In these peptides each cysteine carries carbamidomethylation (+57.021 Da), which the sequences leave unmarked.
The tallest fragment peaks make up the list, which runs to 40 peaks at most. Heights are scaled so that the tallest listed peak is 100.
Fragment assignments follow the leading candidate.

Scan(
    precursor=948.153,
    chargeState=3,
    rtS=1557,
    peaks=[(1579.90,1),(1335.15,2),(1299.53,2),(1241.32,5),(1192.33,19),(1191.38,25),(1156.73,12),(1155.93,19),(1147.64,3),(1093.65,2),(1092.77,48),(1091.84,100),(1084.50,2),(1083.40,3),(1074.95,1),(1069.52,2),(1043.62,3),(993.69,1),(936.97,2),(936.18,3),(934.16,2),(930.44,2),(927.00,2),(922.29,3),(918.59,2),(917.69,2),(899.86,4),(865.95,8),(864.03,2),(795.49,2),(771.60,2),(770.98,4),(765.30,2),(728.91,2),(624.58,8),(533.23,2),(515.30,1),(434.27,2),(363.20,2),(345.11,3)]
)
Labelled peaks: y11++ = 624.58, y15++ = 864.03, y19++ = 1091.84, y20++ = 1155.93, y20+++ = 770.98, y21++ = 1191.38, b3 = 363.20, b5 = 533.23, b23++ = 1299.53, b3-H2O = 345.11, a4 = 434.27
Candidate: FTNVAKPVVCHNLDRETSGCVVLAR
Probability correct: 90%
Modified residues: only the fixed ones
Protein: Pseudouridylate synthase RPUSD4, mitochondrial (Tb09.160.2000, Q38FJ3)
Neutral mass: 2841.437 Da

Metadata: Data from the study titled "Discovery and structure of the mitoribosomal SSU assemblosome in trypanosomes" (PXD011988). Derived from Trypanosoma brucei brucei TREU927. Enzyme used for proteolysis: trypsin. The spectra were recorded on LTQ Orbitrap Elite. Fragment masses are of low resolution, good to about 0.5 m/z.